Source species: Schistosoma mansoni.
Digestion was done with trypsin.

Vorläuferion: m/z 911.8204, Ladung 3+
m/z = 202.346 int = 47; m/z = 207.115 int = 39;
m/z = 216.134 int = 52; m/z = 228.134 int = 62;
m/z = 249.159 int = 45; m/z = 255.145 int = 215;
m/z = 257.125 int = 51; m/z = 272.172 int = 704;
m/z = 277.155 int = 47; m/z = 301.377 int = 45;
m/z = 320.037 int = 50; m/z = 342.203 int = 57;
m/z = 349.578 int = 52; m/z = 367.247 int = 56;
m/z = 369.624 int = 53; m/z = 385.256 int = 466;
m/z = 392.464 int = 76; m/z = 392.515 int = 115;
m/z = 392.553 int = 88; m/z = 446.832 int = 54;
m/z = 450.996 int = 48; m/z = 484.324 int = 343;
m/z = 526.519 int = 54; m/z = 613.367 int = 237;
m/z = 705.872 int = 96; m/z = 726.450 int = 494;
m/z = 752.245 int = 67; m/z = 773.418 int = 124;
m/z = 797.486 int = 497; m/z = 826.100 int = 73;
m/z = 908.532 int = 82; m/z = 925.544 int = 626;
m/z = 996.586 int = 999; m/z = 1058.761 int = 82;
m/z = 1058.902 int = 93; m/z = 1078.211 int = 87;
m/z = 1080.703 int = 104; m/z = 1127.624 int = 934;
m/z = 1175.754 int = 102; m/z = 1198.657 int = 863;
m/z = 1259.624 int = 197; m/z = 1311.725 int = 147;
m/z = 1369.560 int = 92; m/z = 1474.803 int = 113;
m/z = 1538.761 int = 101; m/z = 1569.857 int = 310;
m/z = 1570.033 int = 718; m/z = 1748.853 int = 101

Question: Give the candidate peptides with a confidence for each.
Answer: SKSVNSAVQQMVYLAMAQALEVIPR
Confidence in the match: very strong
Runners-up: none found

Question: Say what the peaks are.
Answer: y9 at 996.59 | y10 at 1127.62 | y11 at 1198.66 | y2 at 272.17 | y8 at 925.54 | y7 at 797.49 | y6 at 726.45 | y3 at 385.26 | y4 at 484.32 | y5 at 613.37 | y2-NH3 at 255.15 | b8 at 773.42 | y13 at 1474.80 | VQ internal at 228.13 | LEV internal at 342.20 | y3-H2O at 367.25 | b2 at 216.13 | QQ internal at 257.13 | YL internal at 277.16 | YL-CO internal at 249.16

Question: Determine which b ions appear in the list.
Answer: b2 and b8.